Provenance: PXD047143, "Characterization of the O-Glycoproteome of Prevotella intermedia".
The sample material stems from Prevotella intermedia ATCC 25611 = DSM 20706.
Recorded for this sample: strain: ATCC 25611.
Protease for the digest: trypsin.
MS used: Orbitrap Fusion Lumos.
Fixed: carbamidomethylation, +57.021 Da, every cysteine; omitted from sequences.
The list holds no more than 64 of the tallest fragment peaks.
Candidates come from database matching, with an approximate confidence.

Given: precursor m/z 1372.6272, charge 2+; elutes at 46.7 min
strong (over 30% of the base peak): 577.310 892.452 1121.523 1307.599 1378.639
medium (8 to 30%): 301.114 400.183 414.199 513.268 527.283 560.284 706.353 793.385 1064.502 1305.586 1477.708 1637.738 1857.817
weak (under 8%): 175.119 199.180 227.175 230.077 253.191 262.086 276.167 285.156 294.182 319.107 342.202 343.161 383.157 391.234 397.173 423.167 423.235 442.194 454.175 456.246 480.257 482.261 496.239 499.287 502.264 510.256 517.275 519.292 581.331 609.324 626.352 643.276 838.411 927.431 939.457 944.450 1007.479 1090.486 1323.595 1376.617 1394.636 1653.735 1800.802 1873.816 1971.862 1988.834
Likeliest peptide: IIDNAVM(ox)NGYCVAWGGDVSEPGFTR, probability 99%
Theoretical neutral mass: 2743.2370 Da | Precursor error: +1.0 ppm
Ion assignments:
y1 175.119
a2 199.180
b2 227.175
internal DN 230.077
internal M(ox)N 262.086
y2 276.167
internal NAV 285.156
internal DNA 301.114
internal M(ox)NG 319.107
b3 342.202
internal IDN 343.161
internal DNAV 400.183
internal IDNA 414.199
internal YCV 423.167
y3 423.235
b4 456.246
y4 480.257
a5 499.287
b5-NH3 510.256
b5 527.283
y5-NH3 560.284
y5 577.310
b6-NH3 609.324
b6 626.352
y6 706.353
y7 793.385
y8 892.452
b9-NH3 927.431
b9 944.450
y9 1007.479
y10 1064.502
b10-NH3 1090.486
y11 1121.523
y12 1307.599
y13 1378.639
y14 1477.708
y15 1637.738
y16 1800.802
y17 1857.817
y18 1971.862